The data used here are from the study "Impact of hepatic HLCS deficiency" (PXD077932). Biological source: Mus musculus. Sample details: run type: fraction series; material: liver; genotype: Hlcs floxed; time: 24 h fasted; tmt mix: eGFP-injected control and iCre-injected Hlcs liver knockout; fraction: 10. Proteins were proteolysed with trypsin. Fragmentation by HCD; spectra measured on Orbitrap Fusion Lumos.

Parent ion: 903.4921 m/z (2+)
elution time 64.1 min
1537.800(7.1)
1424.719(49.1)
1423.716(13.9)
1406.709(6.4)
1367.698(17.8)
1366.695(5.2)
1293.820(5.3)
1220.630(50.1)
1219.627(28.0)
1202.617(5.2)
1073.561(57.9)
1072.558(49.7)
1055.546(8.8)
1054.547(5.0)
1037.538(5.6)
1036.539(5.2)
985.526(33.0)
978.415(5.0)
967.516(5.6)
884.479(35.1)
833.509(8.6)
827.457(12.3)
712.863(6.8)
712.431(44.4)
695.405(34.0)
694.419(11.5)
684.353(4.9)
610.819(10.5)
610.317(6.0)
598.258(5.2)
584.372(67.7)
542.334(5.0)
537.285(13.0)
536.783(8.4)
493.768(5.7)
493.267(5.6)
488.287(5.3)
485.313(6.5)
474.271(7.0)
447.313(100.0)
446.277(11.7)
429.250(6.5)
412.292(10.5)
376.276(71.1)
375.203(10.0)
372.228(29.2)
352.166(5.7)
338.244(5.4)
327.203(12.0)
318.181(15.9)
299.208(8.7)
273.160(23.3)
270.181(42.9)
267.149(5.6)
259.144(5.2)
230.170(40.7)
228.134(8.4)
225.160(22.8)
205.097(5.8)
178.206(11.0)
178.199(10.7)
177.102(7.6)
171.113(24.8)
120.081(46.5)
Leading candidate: LGVLGFFSTGDQHAK[+229.1629]
Posterior probability: 99%
Alternatives: -
Calculated mass: 1804.9675 Da
Bonds covered: 13 of 14
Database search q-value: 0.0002
Source protein: Pyrethroid hydrolase Ces2e (Ces2e, Q8BK48)
Residues: 179-193
Protein's organism: Mus musculus
Ion assignments: 376.28: y1+ | 447.31: y2+ | 584.37: y3+ | 712.43: y4+ | 827.46: y5+ | 884.48: y6+ | 985.53: y7+ | 493.27: y7++ | 1072.56: y8+ | 536.78: y8++ | 1219.63: y9+ | 610.32: y9++ | 1366.70: y10+ | 1423.72: y11+ | 171.11: b2+ | 270.18: b3+ | 694.42: y4-H2O+ | 695.41: y4-NH3+ | 967.52: y7-H2O+ | 1054.55: y8-H2O+ | 177.10: internal-GF-CO | 205.10: internal-GF | 318.18: internal-LGF | 327.20: internal-GVLG | 352.17: internal-GFF | 120.08: immonium F | 230.17: whole tag | 493.77: y7++ isotope | 1073.56: y8+ isotope